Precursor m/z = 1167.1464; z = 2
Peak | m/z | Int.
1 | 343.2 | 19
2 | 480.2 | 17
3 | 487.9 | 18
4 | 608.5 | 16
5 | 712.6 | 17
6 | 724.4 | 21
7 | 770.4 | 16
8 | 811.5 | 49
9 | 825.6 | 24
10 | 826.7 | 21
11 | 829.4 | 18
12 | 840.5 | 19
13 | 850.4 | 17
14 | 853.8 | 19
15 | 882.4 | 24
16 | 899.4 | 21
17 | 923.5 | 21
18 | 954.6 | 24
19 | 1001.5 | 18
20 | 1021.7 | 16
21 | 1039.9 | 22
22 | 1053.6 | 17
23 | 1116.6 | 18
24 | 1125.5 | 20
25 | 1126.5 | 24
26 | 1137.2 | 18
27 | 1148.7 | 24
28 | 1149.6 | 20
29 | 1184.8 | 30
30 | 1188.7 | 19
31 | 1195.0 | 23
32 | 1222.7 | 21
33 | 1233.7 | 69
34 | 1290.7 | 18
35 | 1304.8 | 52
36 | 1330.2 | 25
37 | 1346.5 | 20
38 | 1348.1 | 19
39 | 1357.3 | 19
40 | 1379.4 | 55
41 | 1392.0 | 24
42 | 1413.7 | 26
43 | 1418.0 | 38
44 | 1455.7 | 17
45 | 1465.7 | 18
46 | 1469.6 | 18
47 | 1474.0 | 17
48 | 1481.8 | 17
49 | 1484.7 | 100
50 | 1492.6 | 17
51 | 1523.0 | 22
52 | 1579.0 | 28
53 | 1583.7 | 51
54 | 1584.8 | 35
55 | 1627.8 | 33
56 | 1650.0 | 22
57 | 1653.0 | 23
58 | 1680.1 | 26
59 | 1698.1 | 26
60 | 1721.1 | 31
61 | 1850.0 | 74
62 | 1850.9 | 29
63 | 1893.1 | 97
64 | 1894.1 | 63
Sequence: LQAKPVIVATQMLESMIHAPR (0.99)
Modified residues: none
Backbone bonds with an ion: 11 of 20
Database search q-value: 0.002
Neutral mass: 2332.278 Da
Order not fixed by the main ion series: L1-K4, P5-I7, L13-E14, M16-I17, A19-R21
Labelled peaks:
343.2,y3
480.2,y4
724.4,y6
811.5,y7
923.5,y8-NH3
1021.7,b10
1053.6,y9
1184.8,y10
1413.7,y12
1484.7,y13
1523.0,b14
1583.7,y14
1584.8,y14 isotope
1893.1,y17
1894.1,y17 isotope

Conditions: The sample material stems from Cutibacterium granulosum DSM 20700. Digestion was done with trypsin. Instrument and fragmentation method: Orbitrap Fusion Lumos, CID. Fragment tolerance: 0.5 m/z.